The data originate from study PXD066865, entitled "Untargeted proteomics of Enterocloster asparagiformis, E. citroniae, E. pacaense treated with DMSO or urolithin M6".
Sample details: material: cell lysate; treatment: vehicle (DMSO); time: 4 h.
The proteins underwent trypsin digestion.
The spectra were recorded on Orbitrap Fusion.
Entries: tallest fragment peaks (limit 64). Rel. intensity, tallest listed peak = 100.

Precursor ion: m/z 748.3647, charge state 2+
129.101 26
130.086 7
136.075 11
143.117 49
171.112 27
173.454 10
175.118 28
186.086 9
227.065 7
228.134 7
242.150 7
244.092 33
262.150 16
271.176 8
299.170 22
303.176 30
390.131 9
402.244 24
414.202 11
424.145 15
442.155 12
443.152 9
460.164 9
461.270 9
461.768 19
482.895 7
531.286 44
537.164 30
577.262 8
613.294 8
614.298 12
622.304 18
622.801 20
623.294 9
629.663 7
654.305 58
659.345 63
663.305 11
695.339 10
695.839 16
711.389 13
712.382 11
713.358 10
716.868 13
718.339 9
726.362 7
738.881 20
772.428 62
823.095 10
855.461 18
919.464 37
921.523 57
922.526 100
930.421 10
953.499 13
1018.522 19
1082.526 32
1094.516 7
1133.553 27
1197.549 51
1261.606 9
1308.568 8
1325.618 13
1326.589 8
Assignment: AVQDYM[+15.9949]LQEVQR
Reliability: low
Other contenders: AVQDYM[+15.9949]IQEVQR (low)
Mass alone cannot separate the I and L versions.
Precursor neutral mass: 1494.715 Da
Ions assigned (first sequence):
y5: 659.345
y6: 772.428
y10-H2O 2+: 654.305
y9: 1197.549
a2: 143.117
y4: 531.286
y7: 919.464
QD internal: 244.092
y8: 1082.526
y2: 303.176
y1: 175.118
b2: 171.112
y9-CH4SO: 1133.553
y3: 402.244
b3: 299.170
y8-CH4SO: 1018.522
y7-CH4SO: 855.461
y10: 1325.618
y10 2+: 663.305
b4: 414.202
Imm-Y: 136.075
y10-CH4SO: 1261.606
b5: 577.262
a3: 271.176
VQ internal: 228.134
LQ internal: 242.150